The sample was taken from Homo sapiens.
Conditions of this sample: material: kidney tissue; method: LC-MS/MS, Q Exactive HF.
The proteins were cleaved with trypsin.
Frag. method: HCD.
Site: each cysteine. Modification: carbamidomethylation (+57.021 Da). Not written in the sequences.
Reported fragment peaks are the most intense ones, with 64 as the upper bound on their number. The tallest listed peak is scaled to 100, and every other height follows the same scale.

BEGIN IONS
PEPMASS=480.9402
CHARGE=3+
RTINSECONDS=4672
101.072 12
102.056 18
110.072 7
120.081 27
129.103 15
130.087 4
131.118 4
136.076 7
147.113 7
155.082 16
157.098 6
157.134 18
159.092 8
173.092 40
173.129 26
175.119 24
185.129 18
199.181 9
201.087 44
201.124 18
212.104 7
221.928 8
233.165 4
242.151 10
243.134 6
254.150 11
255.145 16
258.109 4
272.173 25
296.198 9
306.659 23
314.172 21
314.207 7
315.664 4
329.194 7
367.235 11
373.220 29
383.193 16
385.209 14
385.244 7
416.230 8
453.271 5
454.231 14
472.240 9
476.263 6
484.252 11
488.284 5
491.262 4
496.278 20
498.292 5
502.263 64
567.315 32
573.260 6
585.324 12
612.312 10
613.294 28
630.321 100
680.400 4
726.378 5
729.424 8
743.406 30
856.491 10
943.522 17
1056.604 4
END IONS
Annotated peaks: 175.119 y1 | 272.173 y2 | 373.220 y3 | 502.263 y4 | 630.321 y5 | 315.664 y5²⁺ | 743.406 y6 | 856.491 y7 | 943.522 y8 | 1056.604 y9 | 201.087 b2 | 314.172 b3 | 385.209 b4 | 498.292 b5 | 585.324 b6 | 255.145 y2-NH3 | 484.252 y4-H2O | 612.312 y5-H2O | 613.294 y5-NH3 | 306.659 y5-H2O²⁺ | 726.378 y6-NH3 | 567.315 b6-H2O | 680.400 b7-H2O | 173.092 a2 | 157.134 internal LA-CO | 173.129 internal LS-CO | 185.129 internal LA | 201.124 internal LS | 242.151 internal LQ | 243.134 internal EL | 258.109 internal QE | 296.198 internal LSL-H2O | 314.207 internal LSL | 385.244 internal LALS | 472.240 internal LQET | 101.072 immonium Q | 102.056 immonium E
Sequence: AELALSLLQETPR - 99%
Modifications: none
Calculated monoisotopic mass: 1439.7984 Da
Mass error: +0.3 ppm
Matched intensity: 75%
Protein match: E3 ubiquitin-protein ligase RNF31 (RNF31, Q96EP0)
Protein's organism: Homo sapiens